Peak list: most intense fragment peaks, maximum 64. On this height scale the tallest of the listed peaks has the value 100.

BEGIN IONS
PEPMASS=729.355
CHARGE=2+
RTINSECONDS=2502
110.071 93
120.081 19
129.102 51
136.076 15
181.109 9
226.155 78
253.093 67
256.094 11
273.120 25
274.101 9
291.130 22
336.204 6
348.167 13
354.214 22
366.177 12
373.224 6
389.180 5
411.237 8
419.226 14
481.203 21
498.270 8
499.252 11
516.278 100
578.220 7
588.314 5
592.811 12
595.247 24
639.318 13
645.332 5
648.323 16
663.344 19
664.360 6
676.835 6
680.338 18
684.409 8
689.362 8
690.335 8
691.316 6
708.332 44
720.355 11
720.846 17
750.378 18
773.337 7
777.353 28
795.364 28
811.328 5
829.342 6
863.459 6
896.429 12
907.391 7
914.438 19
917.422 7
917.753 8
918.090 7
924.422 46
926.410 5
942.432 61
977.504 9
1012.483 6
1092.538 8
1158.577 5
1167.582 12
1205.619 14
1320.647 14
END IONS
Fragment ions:
291.130 → y3 +QGS
419.226 → y4 +K
516.278 → y5 +P
663.344 → y6 +F
750.378 → y7 +S
863.459 → y8 +I
977.504 → y9 +N
1092.538 → y10 +D
1205.619 → y11 +L
1320.647 → y12 +D
253.093 → b2 +HD
366.177 → b3 +L
481.203 → b4 +D
595.247 → b5 +N
708.332 → b6 +I
795.364 → b7 +S
942.432 → b8 +F
1167.582 → b10 +PK
648.323 → b11(2+) +Q
676.835 → b12(2+) +G
273.120 → y3-18
274.101 → y3-17
498.270 → y5-18
499.252 → y5-17
645.332 → y6-18
348.167 → b3-18
578.220 → b5-17
777.353 → b7-18
389.180 → b7-18(2+)
924.422 → b8-18
639.318 → b11-18(2+)
680.338 → a6
914.438 → a8
720.355 → p-18(2+)
720.846 → p-17(2+)
226.155 → int. PK
354.214 → int. PKQ
373.224 → int. FPK
411.237 → int. PKQG
110.071 → immonium H
120.081 → immonium F
Rank 1: HDLDNISFPKQGS, probability 0.99
PTMs: none | Monoisotopic mass: 1456.6947 Da | Matched intensity: 82% | Cleavages seen: 12 of 12 | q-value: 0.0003 | Protein match: Proteasome subunit beta type-2 (PSMB2, P49721) | Location: 189-201 | Measured neutral mass: 1456.695 Da | Order not fixed by the main ion series: none

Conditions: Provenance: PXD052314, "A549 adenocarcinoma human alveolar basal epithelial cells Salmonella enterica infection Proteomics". Organisms in this study: Escherichia coli and Homo sapiens. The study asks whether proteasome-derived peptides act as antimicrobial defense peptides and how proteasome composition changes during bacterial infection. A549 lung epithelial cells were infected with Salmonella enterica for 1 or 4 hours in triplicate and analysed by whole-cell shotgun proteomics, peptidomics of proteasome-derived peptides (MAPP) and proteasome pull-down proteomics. Sample conditions: strain: A549; material: cells. Note that the peptides were measured with no protease digestion. Fragmentation was carried out by HCD, with Orbitrap Exploris 480 as the instrument.